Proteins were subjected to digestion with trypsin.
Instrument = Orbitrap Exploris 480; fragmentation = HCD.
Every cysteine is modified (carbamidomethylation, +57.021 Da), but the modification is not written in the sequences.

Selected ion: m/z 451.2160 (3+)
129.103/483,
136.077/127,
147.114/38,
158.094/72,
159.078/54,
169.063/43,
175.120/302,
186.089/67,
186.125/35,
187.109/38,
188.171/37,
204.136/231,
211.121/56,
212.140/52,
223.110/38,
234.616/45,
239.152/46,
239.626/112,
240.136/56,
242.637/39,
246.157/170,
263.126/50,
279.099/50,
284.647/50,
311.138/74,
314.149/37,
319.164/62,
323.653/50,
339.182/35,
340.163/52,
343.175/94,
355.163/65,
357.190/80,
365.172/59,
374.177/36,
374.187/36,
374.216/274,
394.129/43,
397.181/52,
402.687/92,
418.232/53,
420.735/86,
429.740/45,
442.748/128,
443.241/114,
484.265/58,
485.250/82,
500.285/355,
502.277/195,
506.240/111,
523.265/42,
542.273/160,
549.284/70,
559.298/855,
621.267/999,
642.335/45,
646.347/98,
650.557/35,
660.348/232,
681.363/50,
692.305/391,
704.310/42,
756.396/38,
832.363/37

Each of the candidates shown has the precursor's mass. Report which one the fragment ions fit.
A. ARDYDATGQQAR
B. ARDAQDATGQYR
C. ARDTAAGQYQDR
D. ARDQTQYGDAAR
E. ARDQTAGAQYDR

Option A, ARDYDATGQQAR. Matched b and y ions: 12 for A, 4 for B, 3 for C, 3 for D and 3 for E.

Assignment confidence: very high, 99%
Assigned peaks:
136.077 → imm. Y
158.094 → y1-NH3
159.078 → TG internal
175.120 → y1
186.089 → GQ internal
211.121 → b2-NH3
246.157 → y2
279.099 → DY internal
311.138 → b5++
314.149 → GQQ internal
343.175 → b3
357.190 → y3-NH3
374.216 → y3
394.129 → DYD internal
397.181 → b7++
484.265 → y4-H2O
485.250 → y4-NH3
502.277 → y4
506.240 → b4
542.273 → y5-NH3
559.298 → y5
621.267 → b5
642.335 → y6-H2O
660.348 → y6
692.305 → b6
832.363 → b8-H2O